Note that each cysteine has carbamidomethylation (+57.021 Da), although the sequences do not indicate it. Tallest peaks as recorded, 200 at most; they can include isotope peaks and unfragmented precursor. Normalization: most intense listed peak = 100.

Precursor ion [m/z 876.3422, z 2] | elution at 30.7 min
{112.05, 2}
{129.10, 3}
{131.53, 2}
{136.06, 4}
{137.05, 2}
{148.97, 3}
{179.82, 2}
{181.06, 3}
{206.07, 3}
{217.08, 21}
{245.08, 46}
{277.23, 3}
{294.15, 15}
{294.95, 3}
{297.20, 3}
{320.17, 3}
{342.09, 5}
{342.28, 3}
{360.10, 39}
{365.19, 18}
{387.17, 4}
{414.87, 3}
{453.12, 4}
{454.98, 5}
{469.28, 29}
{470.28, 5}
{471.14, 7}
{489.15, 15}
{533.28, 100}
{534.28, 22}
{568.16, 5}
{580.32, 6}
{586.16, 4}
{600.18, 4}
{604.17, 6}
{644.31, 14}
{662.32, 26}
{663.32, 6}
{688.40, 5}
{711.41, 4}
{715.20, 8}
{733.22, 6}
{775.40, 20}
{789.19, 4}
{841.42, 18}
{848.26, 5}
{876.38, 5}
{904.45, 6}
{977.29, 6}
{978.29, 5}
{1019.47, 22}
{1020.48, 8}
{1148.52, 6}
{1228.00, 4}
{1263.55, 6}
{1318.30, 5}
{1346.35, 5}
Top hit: DEDEDEDEIEPAAM(ox)K
Confidence: 0.99
Modified residues: oxidation on M14 | Monoisotopic mass: 1750.6727 Da | Precursor error: -1.6 ppm | Bonds covered: 11 of 14 | Protein match: Nucleolin (NCL, P19338) | Precursor neutral mass: 1750.670 Da | Order not shown by the fragments: D1-E2, P11-A12, M14-K15
Annotation:
ion	m/z
y2 +M(ox)K	294.15
y3 +A	365.19
y5 +PA	533.28
y6 +E	662.32
y7 +I	775.40
y8 +E	904.45
y9 +D	1019.47
y10 +E	1148.52
y11 +D	1263.55
b2 +DE	245.08
b3 +D	360.10
b4 +E	489.15
b5 +D	604.17
b6 +E	733.22
b8 +DE	977.29
y1-H2O	129.10
y5-CH4SO	469.28
y6-H2O	644.31
b3-H2O	342.09
b4-H2O	471.14
b5-H2O	586.16
b6-H2O	715.20
a2	217.08
PAAM(ox) internal	387.17
y5 13C	534.28
y6 13C	663.32
b8 13C	978.29
y9 13C	1020.48

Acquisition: The sample analysed here came from Homo sapiens. Fragmentation mode: HCD.